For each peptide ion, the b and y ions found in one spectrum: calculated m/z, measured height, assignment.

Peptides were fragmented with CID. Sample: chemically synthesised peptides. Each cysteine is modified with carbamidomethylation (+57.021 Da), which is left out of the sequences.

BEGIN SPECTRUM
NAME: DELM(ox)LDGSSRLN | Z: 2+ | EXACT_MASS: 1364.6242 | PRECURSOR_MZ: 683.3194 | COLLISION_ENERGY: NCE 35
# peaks
245.077|926 <b2>
246.145|926 <y2>
358.161|1482 <b3>
402.246|1666 <y3>
431.225|370 <y8++>
489.278|3333 <y4>
505.196|4629 <b4>
560.751|4629 <b10++>
561.285|7593 <y10++>
576.310|2037 <y5>
617.293|6851 <b11++>
618.280|3333 <b5>
625.806|1666 <y11++>
633.331|10000 <y6>
733.307|3147 <b6>
748.358|6294 <y7>
790.329|926 <b7>
861.442|4814 <y8>
877.361|2222 <b8>
964.393|741 <b9>
1008.478|2407 <y9>
1120.494|5186 <b10>
1121.562|2407 <y10>
1233.578|2778 <b11>
END SPECTRUM

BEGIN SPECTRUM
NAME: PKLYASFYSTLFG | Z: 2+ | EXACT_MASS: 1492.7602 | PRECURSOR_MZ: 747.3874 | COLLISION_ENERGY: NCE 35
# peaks
223.108|1549 <y2>
226.155|704 <b2>
336.192|563 <y3>
339.239|704 <b3>
404.224|141 <b7++>
437.239|423 <y4>
485.755|141 <b8++>
502.302|1691 <b4>
524.271|704 <y5>
529.271|282 <b9++>
573.340|3804 <b5>
579.795|845 <b10++>
636.337|2957 <b11++>
660.372|3804 <b6>
687.335|2957 <y6>
698.861|141 <y12++>
709.871|4226 <b12++>
807.440|4648 <b7>
834.403|704 <y7>
921.435|563 <y8>
970.503|4648 <b8>
992.472|423 <y9>
1057.535|1971 <b9>
1155.536|282 <y10>
1158.583|3098 <b10>
1268.620|141 <y11>
1271.667|10000 <b11>
END SPECTRUM

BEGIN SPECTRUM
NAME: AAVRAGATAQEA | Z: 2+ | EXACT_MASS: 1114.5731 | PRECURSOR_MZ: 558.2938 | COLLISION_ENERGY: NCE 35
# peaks
398.251|400 <b4>
418.193|500 <y4>
437.723|200 <y9++>
449.249|400 <b10++>
469.288|900 <b5>
487.257|600 <y10++>
513.770|10000 <b11++>
519.241|200 <y5>
522.775|1000 <y11++>
526.310|1100 <b6>
590.278|300 <y6>
597.347|100 <b7>
698.394|1200 <b8>
718.337|200 <y8>
769.432|200 <b9>
874.438|200 <y9>
897.490|600 <b10>
973.506|100 <y10>
END SPECTRUM

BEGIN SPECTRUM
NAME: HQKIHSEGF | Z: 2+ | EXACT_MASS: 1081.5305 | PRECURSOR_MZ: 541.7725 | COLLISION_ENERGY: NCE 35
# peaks
166.086|847 <y1>
223.108|1187 <y2>
266.125|2034 <b2>
322.685|678 <b5++>
352.150|339 <y3>
394.220|678 <b3>
430.722|9829 <b7++>
439.182|847 <y4>
459.233|10000 <b8++>
473.243|3560 <y8++>
507.304|508 <b4>
576.241|2373 <y5>
644.363|2881 <b5>
689.325|5425 <y6>
731.395|1526 <b6>
817.420|5933 <y7>
917.459|508 <b8>
945.479|3560 <y8>
END SPECTRUM

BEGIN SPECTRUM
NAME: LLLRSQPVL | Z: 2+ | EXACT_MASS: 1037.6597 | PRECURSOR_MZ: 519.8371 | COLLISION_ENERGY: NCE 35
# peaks
227.175|3899 <b2>
328.223|1300 <y3>
340.259|1300 <b3>
356.229|100 <b6++>
404.756|1300 <b7++>
406.753|3601 <y7++>
454.290|4900 <b8++>
456.282|400 <y4>
463.295|600 <y8++>
496.361|500 <b4>
543.314|100 <y5>
583.393|200 <b5>
699.415|5498 <y6>
711.451|2300 <b6>
812.499|10000 <y7>
907.572|300 <b8>
925.583|200 <y8>
END SPECTRUM

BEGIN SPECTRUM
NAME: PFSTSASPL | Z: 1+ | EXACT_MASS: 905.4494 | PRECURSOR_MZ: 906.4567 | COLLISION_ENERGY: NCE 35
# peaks
316.187|182 <y3>
332.160|1273 <b3>
387.224|182 <y4>
433.208|1637 <b4>
474.256|364 <y5>
520.240|1091 <b5>
575.304|364 <y6>
591.277|2363 <b6>
662.336|1091 <y7>
678.309|10000 <b7>
775.362|3455 <b8>
809.404|728 <y8>
END SPECTRUM

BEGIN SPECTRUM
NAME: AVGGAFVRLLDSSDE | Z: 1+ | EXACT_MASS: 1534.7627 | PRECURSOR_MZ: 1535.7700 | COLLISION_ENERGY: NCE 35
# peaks
758.431|400 <b8>
871.515|100 <b9>
984.599|300 <b10>
1099.626|10000 <b11>
1186.658|200 <b12>
1273.690|200 <b13>
1308.643|200 <y12>
1365.664|200 <y13>
1388.717|5898 <b14>
END SPECTRUM

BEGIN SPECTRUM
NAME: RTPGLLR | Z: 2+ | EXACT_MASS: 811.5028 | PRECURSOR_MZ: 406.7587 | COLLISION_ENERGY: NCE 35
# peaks
175.119|6001 <y1>
229.658|728 <y4++>
258.156|1273 <b2>
278.184|1091 <y5++>
288.203|364 <y2>
319.703|728 <b6++>
328.708|364 <y6++>
355.209|182 <b3>
401.287|364 <y3>
412.230|364 <b4>
458.309|728 <y4>
525.314|4910 <b5>
555.361|7817 <y5>
638.398|10000 <b6>
656.409|5820 <y6>
END SPECTRUM

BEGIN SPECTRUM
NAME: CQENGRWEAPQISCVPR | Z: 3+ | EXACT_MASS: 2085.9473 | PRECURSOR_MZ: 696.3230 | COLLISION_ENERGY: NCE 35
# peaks
272.172|769 <y2>
289.096|461 <b2>
371.240|461 <y3>
418.139|615 <b3>
466.196|308 <b7++>
478.753|10000 <y8++>
514.271|1538 <y9++>
530.717|1230 <b8++>
531.271|1846 <y4>
532.182|461 <b4>
566.235|3845 <b9++>
589.203|923 <b5>
614.762|923 <b10++>
618.303|3999 <y5>
671.832|615 <y11++>
678.791|7847 <b11++>
731.387|3230 <y6>
735.333|2615 <b12++>
745.305|308 <b6>
778.394|2153 <y13++>
835.415|2307 <y14++>
858.865|308 <b14++>
859.445|1077 <y7>
899.936|5229 <y15++>
908.399|1230 <b15++>
931.384|615 <b7>
956.498|4614 <y8>
1027.535|1692 <y9>
1060.427|2307 <b8>
1131.464|5386 <b9>
END SPECTRUM